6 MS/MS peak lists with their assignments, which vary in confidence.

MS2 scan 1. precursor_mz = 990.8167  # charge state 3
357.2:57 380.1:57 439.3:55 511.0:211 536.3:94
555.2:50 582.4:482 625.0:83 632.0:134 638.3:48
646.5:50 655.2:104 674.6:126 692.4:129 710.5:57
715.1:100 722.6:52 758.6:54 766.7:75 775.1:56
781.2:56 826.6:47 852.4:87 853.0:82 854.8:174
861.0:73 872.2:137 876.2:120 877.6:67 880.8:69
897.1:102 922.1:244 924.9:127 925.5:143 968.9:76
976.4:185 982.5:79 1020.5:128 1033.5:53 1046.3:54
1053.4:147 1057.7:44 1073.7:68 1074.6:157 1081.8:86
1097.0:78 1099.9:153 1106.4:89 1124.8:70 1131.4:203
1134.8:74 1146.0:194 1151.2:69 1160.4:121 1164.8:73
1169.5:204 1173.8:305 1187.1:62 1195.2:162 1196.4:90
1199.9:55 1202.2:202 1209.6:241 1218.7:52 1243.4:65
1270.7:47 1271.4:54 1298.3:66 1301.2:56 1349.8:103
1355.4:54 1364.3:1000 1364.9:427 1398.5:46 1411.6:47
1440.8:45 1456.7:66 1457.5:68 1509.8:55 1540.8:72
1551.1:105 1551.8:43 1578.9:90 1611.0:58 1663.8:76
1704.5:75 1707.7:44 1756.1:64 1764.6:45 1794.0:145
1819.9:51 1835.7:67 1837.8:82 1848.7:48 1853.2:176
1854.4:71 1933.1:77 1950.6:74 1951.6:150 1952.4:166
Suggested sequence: GDAPAAAAPALQLAS(ph)AS(ph)VDLPAAAQPQLPK, probability 0.99
PTMs: phosphorylation on S15 and phosphorylation on S17 | Calculated mass: 2969.4301 Da | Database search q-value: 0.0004
Interpreted peaks:
  357.2 y3
  582.4 y5
  710.5 y6
  852.4 y8
  1020.5 y10
  511.0 y10++
  625.0 y12++
  674.6 y13++
  968.9 y18++
  1173.8 y22++
  1209.6 y23++
  1457.5 y29++
  1218.7 b14
  1456.7 b16
  1837.8 b19
  976.4 b20++
  1131.4 b24++
  1195.2 b25++
  692.4 y6-H2O
  1124.8 y22-H3PO4++
  1160.4 y23-H3PO4++
  536.3 b7-H2O
  853.0 b18-H2O++
  1081.8 b24-H3PO4++
  1146.0 b25-H3PO4++
  1364.3 y27++ or b28++

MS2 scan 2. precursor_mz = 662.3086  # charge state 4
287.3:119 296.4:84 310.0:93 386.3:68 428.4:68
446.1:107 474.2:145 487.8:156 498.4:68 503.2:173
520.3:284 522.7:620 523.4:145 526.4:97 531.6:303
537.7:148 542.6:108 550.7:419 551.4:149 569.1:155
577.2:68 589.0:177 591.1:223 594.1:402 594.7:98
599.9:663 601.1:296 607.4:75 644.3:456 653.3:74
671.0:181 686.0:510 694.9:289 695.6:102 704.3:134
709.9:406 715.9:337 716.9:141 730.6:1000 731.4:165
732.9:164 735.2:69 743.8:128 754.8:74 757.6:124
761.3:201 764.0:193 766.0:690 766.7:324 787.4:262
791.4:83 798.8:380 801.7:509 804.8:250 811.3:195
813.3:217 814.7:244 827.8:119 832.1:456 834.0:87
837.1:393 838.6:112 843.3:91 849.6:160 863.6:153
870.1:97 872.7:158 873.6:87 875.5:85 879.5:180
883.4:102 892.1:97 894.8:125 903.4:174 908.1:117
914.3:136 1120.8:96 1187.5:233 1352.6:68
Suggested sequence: SFADVVAAAAAAAAAATGDRTSNS(ph)GAGSK, probability 0.40; SFADVVAAAAAAAAAATGDRTSNSGAGS(ph)K, probability 0.25; SFADVVAAAAAAAAAATGDRTS(ph)NSGAGSK, probability 0.25; SFADVVAAAAAAAAAATGDRT(ph)SNSGAGSK, probability 0.10
The site of the modification is ambiguous.
Interpreted peaks (top candidate):
  787.4 y8
  522.7 y10++
  694.9 y14++
  730.6 y15++
  766.0 y16++
  837.1 y18++
  872.7 y19++
  908.1 y20++
  653.3 y22+++
  709.9 y24+++
  520.3 b5
  761.3 b8
  903.4 b10
  1187.5 b14
  594.1 b14++
  715.9 b17++
  569.1 y6-NH3
  735.2 b18-H2O++
  801.7 y17++ or b19++

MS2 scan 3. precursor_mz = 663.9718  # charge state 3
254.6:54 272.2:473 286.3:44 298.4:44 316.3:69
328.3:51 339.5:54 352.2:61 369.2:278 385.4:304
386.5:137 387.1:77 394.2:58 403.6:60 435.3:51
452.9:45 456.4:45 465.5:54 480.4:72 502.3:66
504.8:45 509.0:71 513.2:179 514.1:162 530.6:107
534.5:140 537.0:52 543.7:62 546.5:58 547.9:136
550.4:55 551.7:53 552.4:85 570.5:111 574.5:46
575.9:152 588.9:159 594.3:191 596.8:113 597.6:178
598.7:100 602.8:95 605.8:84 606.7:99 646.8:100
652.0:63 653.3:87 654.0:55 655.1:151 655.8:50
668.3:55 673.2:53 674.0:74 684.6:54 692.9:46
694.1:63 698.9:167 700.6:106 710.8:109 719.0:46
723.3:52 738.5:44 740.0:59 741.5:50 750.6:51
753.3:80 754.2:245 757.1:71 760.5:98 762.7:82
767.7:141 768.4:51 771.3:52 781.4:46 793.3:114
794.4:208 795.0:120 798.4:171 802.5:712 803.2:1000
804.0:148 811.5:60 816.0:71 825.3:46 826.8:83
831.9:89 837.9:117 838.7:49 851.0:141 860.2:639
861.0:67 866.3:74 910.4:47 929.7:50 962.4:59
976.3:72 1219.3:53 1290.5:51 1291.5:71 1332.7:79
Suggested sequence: DVTAPSPSGS(ph)AAAGGGGGGALPR, probability 0.60; DVTAPS(ph)PSGSAAAGGGGGGALPR, probability 0.30; DVTAPSPS(ph)GSAAAGGGGGGALPR, probability 0.10
The site of the modification is ambiguous.
Interpreted peaks (top candidate):
  272.2 y2
  385.4 y3
  456.4 y4
  513.2 y5
  570.5 y6
  741.5 y9
  798.4 y10
  435.3 y11++
  802.5 y19++
  837.9 y20++
  316.3 b3
  387.1 b4
  668.3 b7
  596.8 b13++
  767.7 b19++
  803.2 b20++
  860.2 b21++
  781.4 y10-NH3
  369.2 b4-H2O
  547.9 b13-H3PO4++
  719.0 b19-H3PO4++
  851.0 b21-H2O++
  552.4 b12-H2O++ or y6-H2O
  710.8 b17++ or y17++
  754.2 y18++ or b20-H3PO4++
  794.4 b9-H2O or b20-H2O++

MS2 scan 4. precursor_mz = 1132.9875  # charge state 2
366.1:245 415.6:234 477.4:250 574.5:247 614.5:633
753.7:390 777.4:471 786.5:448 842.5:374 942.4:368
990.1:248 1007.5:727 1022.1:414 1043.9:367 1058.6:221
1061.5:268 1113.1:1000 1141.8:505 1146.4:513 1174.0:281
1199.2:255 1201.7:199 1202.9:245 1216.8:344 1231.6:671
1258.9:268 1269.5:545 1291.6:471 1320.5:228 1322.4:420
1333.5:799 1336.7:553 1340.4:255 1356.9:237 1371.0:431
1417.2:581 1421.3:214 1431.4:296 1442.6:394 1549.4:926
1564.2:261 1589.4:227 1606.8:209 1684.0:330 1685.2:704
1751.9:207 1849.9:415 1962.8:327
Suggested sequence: (pyro)-QS(ph)SAEAAEVAEAEAAAAAAEAQR, probability 0.45; (pyro)-QSS(ph)AEAAEVAEAEAAAAAAEAQR, probability 0.45
The site of the modification is ambiguous.
Interpreted peaks (top candidate):
  574.5 y5
  1058.6 y11
  1258.9 y13
  366.1 b3
  1007.5 b10
  1336.7 b13
  1962.8 b21

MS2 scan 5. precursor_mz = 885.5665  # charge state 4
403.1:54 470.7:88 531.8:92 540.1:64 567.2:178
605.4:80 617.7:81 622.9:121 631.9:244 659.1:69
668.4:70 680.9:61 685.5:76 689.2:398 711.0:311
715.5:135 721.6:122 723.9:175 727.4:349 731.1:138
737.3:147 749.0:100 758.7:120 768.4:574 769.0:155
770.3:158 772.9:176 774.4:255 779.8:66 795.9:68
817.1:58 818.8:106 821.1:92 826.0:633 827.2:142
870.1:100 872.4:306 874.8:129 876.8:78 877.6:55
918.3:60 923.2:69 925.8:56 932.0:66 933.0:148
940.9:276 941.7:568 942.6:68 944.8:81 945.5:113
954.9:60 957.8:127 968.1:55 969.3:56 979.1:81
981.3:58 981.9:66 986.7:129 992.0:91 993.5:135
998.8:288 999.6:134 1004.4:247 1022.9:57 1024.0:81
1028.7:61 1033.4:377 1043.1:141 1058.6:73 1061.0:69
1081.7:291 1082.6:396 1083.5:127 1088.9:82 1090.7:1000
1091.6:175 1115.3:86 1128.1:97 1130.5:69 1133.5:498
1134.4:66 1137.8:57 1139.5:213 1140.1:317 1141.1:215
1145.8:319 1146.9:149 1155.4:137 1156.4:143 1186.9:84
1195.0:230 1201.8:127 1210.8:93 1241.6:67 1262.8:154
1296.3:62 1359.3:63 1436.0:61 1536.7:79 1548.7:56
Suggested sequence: AAAKDDSDDDEEDS(ph)DDDDDDEDM(ox)EEAKPAAAK, probability 0.90
PTMs: phosphorylation on S14 and oxidation on M23 | Calculated mass: 3538.2370 Da | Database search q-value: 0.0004
Interpreted peaks:
  711.0 y13++
  826.0 y15++
  940.9 y17++
  998.8 y18++
  1139.5 y20++
  774.4 b8
  1004.4 b10
  631.9 b12++
  772.9 b14++
  945.5 b17++
  932.0 y17-H2O++
  1090.7 y20-H3PO4++
  1130.5 y20-H2O++
  727.4 y20-H3PO4+++
  872.4 b9-NH3
  723.9 b14-H3PO4++
  689.2 b13++ or y19-H3PO4+++
  768.4 y14++ or y8-NH3
  1133.5 b11 or b21-H3PO4++

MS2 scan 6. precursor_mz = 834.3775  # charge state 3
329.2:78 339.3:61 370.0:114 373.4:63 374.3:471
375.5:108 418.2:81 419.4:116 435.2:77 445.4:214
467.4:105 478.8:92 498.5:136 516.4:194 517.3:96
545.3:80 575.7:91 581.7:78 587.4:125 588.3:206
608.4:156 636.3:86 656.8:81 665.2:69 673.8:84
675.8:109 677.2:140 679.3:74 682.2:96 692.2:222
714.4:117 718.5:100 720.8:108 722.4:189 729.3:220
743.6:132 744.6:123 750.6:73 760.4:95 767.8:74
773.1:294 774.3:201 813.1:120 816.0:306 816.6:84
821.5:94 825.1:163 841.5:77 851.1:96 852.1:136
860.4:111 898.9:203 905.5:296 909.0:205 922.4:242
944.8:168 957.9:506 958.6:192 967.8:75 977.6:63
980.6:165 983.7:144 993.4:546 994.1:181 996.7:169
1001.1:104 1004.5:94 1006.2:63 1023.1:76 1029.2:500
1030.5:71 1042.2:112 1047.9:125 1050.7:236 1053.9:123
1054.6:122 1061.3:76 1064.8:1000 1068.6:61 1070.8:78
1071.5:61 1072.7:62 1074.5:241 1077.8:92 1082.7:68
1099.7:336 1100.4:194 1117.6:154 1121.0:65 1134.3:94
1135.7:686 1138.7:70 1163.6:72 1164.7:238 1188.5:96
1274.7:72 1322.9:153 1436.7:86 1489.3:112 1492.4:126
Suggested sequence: S(ph)S(ph)GSGGVPAAVAASASAAAAAAAAAAAAGR, probability 0.40; S(ph)SGS(ph)GGVPAAVAASASAAAAAAAAAAAAGR, probability 0.35; SS(ph)GS(ph)GGVPAAVAASASAAAAAAAAAAAAGR, probability 0.15
The site of the modification is ambiguous.
Interpreted peaks (top candidate):
  374.3 y4
  445.4 y5
  516.4 y6
  587.4 y7
  729.3 y9
  821.5 y21++
  905.5 y23++
  983.7 y25++
  692.2 b7
  860.4 b9
  1030.5 b11
  816.0 b19++
  922.4 b22++
  957.9 b23++
  993.4 b24++
  1029.2 b25++
  1064.8 b26++
  1099.7 b27++
  1135.7 b28++
  1074.5 b13-H3PO4
  909.0 b23-H3PO4++
  944.8 b24-H3PO4++
  375.5 y4 13C

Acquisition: The study asks which phosphorylation events depend on the kinase TAR1 in Chlamydomonas reinhardtii under photoautotrophic nitrogen-deficient conditions with air containing 5% CO2. Wild type, the tar1-1 mutant and a third line (C1, probably a complemented line) were sampled at 0, 0.5 and 6 h, with four replicates each, for phosphoproteomics. Digestion protease: trypsin. The experiment used LTQ Orbitrap as its mass spectrometer. Low-resolution MS/MS; allow 0.5 m/z on fragment masses.